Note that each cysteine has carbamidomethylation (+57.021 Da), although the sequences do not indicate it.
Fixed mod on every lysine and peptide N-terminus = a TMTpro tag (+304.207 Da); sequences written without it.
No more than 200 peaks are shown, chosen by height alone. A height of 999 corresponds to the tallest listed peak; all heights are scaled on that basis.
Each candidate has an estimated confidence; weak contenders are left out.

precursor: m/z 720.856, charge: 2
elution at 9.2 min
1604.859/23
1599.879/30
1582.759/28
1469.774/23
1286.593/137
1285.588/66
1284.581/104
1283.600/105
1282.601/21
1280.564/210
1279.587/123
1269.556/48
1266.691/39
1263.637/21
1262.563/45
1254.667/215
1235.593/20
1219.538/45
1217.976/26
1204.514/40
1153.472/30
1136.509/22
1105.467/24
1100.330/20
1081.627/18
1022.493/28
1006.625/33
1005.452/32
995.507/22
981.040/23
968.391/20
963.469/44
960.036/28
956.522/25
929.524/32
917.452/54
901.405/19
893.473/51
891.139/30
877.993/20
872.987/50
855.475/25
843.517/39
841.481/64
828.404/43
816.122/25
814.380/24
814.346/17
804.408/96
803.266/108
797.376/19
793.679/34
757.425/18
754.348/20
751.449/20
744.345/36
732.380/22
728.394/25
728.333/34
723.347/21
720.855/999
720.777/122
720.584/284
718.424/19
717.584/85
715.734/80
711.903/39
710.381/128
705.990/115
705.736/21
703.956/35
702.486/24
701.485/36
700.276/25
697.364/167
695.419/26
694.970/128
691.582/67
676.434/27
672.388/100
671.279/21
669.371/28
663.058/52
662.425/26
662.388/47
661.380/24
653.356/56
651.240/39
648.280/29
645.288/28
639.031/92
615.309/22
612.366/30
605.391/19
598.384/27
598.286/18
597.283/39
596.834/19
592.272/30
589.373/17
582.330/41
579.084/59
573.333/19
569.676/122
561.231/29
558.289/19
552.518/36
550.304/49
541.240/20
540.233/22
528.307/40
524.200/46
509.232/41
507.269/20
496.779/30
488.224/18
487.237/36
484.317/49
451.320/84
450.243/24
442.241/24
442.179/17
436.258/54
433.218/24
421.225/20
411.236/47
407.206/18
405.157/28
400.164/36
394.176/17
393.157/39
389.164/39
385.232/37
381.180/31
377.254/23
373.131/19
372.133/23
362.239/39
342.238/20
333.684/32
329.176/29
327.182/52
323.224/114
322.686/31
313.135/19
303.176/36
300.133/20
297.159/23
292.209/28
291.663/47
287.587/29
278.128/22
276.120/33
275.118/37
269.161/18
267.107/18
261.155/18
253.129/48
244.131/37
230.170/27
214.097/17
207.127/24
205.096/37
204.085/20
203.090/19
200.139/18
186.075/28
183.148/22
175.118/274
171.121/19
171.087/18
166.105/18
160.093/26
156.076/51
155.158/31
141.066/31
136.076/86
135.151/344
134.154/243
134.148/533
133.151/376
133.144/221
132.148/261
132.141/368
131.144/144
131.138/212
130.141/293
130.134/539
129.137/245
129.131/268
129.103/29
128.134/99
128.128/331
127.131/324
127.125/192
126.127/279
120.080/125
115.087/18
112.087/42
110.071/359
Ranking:
1) MNFMYFQR, 60%
Neutral mass: 1439.697 Da
Peaks accounted for:
- 112.09: immonium R-NH3
- 120.08: immonium F
- 126.13: tag reporter
- 127.13: tag reporter
- 127.13: tag reporter
- 128.13: tag reporter
- 128.13: tag reporter
- 129.13: tag reporter
- 129.14: tag reporter
- 130.13: tag reporter
- 130.14: tag reporter
- 131.14: tag reporter
- 131.14: tag reporter
- 132.14: tag reporter
- 132.15: tag reporter
- 133.14: tag reporter
- 133.15: tag reporter
- 134.15: tag reporter
- 134.15: tag reporter
- 135.15: tag reporter
- 136.08: immonium Y
- 175.12: y(1)
- 303.18: y(2)
- 433.22: y(3)-NH3
- 436.26: b(1)
- 450.24: y(3)
- 550.30: b(2)
- 669.37: a(3)
- 697.36: b(3)
- 720.86: precursor 2+
- 744.35: y(5)
- 828.40: b(4)
- 1005.45: y(7)

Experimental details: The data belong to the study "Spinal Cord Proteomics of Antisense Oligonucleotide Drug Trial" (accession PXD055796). Sample origin: Homo sapiens. Sample conditions: run type: fraction series; material: spinal cord tissue; extract: high-pH reversed-phase peptide fraction; fraction: 25. Digest: trypsin. The instrument was Orbitrap Astral, and the fragmentation method was HCD.